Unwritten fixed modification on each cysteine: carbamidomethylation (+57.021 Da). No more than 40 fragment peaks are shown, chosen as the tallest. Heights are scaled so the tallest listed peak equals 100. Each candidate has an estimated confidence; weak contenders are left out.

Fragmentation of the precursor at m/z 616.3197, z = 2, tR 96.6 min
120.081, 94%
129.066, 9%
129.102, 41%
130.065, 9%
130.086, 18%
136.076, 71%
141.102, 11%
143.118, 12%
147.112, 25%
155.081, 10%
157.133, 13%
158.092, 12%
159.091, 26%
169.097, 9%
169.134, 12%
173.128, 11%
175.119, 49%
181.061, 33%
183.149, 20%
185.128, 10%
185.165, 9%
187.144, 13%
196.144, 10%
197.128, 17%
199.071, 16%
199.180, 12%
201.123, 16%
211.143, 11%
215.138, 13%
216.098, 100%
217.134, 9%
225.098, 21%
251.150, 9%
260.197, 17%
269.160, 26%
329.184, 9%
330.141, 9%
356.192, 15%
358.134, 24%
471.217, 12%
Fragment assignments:
* 269.160 = y2 +HL
* 356.192 = y3 +S
* 471.217 = y4 +D
* 216.098 = b2 +SQ
* 329.184 = b3 +L
* 251.150 = y2-H2O
* 199.071 = b2-NH3
* 120.081 = imm F
Proposed peptides:
1. SQLTAFIDSHL - 50%
2. SQLTAFIDSHI - 50%
Measured neutral mass: 1230.625 Da

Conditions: Sample details: organism: wastewater treatment plant microbial community; extract: total protein, tryptic peptides. Enzyme used for proteolysis: trypsin. Which instrument and fragmentation? Q Exactive Plus and HCD.